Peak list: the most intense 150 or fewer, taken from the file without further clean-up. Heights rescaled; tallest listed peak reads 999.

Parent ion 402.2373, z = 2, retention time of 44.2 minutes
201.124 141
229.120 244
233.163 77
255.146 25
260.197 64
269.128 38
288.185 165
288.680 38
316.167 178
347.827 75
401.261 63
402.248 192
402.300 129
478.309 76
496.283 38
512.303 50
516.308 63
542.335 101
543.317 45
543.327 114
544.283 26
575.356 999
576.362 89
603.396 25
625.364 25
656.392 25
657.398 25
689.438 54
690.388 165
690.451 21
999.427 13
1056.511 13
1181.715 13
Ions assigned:
201.124  a(2)
229.120  b(2)
260.197  y(2)
288.185  y(5)^2
316.167  internal PAF
478.309  y(4)
544.283  b(5)
575.356  y(5)
576.362  y(5) M+1
690.388  y(6)
Putative IDs:
1) LDPAFIK - highly likely
Elemental formula: C39H62N8O10
Monoisotopic mass: 802.4589 Da
Intensity explained: 63%
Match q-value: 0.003
Residues whose order the peaks leave open: A4-F5, I6-K7

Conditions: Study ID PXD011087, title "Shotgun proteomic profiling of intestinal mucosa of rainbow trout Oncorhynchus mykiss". In terms of species, the sample is from Oncorhynchus mykiss. Conditions of this sample: material: posterior intestinal mucosa; treatment: Yersinia ruckeri biotype 1 (CSF007-82) bath exposure; time: 3 days post exposure; extract: FASP tryptic digest. Protein cleavage by trypsin. The mass spectrometer was TripleTOF 5600.